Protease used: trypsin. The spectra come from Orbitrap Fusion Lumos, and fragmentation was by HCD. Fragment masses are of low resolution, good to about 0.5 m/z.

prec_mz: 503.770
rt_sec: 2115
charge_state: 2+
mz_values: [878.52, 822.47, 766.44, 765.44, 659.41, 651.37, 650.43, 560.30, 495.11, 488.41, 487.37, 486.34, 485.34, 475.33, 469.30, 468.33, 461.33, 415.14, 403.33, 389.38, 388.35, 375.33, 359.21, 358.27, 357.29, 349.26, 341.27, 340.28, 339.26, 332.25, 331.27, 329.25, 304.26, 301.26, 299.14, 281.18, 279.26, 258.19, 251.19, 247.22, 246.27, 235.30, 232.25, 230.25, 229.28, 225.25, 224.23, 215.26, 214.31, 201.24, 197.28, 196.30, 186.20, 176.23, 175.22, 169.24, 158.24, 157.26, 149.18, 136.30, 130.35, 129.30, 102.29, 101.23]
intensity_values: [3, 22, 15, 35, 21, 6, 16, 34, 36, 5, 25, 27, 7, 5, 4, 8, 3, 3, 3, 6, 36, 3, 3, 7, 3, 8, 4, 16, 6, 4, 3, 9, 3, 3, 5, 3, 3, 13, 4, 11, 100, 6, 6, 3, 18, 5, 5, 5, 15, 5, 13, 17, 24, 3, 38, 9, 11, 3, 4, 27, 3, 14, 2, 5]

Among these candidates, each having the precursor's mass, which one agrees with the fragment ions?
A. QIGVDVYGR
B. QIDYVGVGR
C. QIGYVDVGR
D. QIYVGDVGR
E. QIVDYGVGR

B, namely QIDYVGVGR.

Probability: 0.99
Fragment assignments: 175.22 y1, 495.11 parent-H2O^2, 388.35 y4, 765.44 y7, 136.30 immonium Y, 487.37 y5, 659.41 b6-NH3, 650.43 y6, 340.28 b3-NH3, 766.44 y7 iso1, 214.31 a2, 158.24 y1-NH3, 329.25 a3, 651.37 y6 iso1, 389.38 y4 iso1, 339.26 b3-H2O, 232.25 y2, 488.41 y5 iso1, 101.23 a1, 225.25 b2-NH3, 224.23 b2-H2O, 157.26 y1-H2O, 878.52 y8, 331.27 y3, 357.29 b3